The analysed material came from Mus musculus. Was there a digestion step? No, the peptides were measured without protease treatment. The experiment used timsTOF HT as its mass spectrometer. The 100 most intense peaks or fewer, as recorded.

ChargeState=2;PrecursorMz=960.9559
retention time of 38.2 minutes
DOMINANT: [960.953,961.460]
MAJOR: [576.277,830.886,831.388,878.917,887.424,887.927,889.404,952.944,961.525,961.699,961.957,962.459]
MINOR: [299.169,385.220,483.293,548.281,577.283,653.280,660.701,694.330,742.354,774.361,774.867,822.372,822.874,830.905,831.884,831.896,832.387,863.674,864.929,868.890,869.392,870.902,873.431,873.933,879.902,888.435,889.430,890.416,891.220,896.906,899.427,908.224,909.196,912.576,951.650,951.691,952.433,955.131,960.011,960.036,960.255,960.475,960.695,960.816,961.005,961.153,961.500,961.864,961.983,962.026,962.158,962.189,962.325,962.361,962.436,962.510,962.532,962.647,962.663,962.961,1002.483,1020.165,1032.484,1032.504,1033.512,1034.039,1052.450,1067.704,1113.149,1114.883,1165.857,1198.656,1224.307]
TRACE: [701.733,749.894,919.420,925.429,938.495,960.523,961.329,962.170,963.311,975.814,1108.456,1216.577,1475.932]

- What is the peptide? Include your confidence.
  ALNNYEDVIHVYDNIE
Chance of being right: 0.99

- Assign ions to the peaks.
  {"299.17": "b3", "548.28": "a5", "576.28": "b5", "577.28": "b5 iso1", "653.28": "y5", "822.37": "b14-NH3^2", "822.87": "b14-NH3^2 iso1", "830.89": "b14^2", "831.39": "b14^2 iso1", "831.88": "b14^2 iso2", "831.90": "b14^2 iso2", "832.39": "b14^2 iso3", "868.89": "y14^2", "869.39": "y14^2 iso1", "878.92": "b15-NH3^2", "887.42": "b15^2", "887.93": "b15^2 iso1", "888.44": "b15^2 iso2", "889.40": "y7", "919.42": "b8", "925.43": "y15^2", "952.43": "precursor-NH3^2", "960.95": "precursor^2", "1002.48": "y8", "1032.50": "b9", "1033.51": "b9 iso1", "1216.58": "y10"}

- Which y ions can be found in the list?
  y5, y7, y8, y10, y14 and y15.

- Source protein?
  Translational activator of cytochrome c oxidase 1 (Taco1, Q8K0Z7), residues 279 to 294.

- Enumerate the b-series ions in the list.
  b3, b5, b8, b9, b14 and b15.